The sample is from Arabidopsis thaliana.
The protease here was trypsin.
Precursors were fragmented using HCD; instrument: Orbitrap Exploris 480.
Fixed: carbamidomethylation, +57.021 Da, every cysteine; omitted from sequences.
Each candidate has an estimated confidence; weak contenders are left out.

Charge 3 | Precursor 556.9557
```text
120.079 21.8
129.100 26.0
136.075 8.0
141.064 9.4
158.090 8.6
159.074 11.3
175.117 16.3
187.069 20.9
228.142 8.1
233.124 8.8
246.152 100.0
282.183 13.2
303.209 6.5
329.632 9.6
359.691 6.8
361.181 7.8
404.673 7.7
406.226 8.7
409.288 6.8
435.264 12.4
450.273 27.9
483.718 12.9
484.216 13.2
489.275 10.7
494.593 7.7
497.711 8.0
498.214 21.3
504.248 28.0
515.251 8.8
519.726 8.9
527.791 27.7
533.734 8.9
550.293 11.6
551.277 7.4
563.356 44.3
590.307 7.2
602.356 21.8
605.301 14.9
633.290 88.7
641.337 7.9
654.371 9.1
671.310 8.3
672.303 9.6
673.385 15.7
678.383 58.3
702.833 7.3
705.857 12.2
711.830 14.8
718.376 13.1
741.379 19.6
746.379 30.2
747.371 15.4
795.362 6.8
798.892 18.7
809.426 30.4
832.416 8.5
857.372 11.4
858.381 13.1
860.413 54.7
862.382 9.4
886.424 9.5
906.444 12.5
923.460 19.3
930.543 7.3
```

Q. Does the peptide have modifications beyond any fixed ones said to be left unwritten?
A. No, none to report.

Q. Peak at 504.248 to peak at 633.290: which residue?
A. Taking the difference yields 129.042, in agreement with glutamate (E), residue mass 129.043.

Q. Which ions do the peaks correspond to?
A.
y2	303.209
y3	450.273
y4	563.356
y4 2+	282.183
y5	678.383
y6	809.426
y7	923.460
b2	228.142
b4	504.248
b5	633.290
b6	746.379
b7	860.413
y1-H2O	129.100
y7-NH3	906.444
a6	718.376
a7	832.416
p-NH3 3+	551.277
immonium F	120.079

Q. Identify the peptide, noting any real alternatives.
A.
1. ARFEELNMDLFRK (prob. 99%)

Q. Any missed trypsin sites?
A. After R2 and R12; 2 in total.

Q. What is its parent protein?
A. Heat shock 70 kDa protein 1 (HSP70-1, P22953), residues 306 to 318; number of other genes with the same peptide: 3.